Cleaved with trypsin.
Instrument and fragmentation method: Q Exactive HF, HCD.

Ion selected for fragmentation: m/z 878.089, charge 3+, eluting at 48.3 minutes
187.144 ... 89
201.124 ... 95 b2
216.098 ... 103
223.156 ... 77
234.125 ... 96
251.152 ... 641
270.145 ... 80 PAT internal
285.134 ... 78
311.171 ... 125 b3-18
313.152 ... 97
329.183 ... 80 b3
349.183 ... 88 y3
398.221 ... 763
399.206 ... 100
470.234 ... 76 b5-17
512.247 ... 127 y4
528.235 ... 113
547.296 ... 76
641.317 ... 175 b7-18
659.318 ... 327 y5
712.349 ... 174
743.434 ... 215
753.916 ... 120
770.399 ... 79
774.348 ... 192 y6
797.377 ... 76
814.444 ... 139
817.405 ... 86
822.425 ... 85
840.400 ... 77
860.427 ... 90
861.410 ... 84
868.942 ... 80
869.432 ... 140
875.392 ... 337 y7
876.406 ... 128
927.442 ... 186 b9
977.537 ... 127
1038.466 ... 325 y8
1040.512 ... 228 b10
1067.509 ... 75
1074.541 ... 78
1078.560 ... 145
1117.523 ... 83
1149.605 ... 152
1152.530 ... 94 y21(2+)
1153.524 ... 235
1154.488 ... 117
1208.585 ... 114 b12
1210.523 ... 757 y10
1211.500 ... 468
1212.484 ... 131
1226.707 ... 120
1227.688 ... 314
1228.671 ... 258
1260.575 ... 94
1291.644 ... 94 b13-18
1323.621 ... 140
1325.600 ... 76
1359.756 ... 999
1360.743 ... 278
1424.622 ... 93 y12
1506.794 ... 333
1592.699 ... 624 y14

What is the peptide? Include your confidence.
ISQASATMHLPATIGDYTDFYSSR
Match confidence: 99%

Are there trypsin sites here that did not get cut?
None present.

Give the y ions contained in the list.
y3, y4, y5, y6, y7, y8, y10, y12, y14 and y21.